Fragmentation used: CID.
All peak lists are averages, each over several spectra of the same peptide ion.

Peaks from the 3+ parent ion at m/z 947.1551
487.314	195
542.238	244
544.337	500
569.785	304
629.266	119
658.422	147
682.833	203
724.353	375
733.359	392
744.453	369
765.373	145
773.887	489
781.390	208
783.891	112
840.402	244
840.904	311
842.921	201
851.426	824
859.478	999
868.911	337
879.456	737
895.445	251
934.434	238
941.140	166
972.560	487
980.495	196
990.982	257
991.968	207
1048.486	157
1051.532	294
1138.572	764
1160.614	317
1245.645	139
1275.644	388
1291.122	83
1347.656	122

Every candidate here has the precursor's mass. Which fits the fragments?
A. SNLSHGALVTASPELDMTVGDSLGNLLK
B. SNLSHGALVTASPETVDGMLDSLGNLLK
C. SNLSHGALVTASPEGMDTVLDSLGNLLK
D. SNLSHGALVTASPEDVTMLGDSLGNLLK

B - SNLSHGALVTASPETVDGMLDSLGNLLK.

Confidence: 0.99
Assigned peaks: 487.314 [y4], 542.238 [int PETVD], 544.337 [y5], 569.785 [b12(2+)], 682.833 [b14(2+)], 724.353 [b15-H2O(2+)], 733.359 [b15(2+)], 744.453 [y7], 773.887 [b16-H2O(2+)], 840.402 [b17(2+)], 840.904 [b17(2+) iso1], 842.921 [y16-NH3(2+)], 851.426 [y16(2+)], 859.478 [y8], 868.911 [b18(2+)], 879.456 [b9], 934.434 [b19(2+)], 941.140 [p-H2O(3+)], 972.560 [y9], 980.495 [b10], 990.982 [b20(2+)], 1048.486 [b21(2+)], 1051.532 [b11], 1138.572 [b12], 1160.614 [y11], 1275.644 [y12]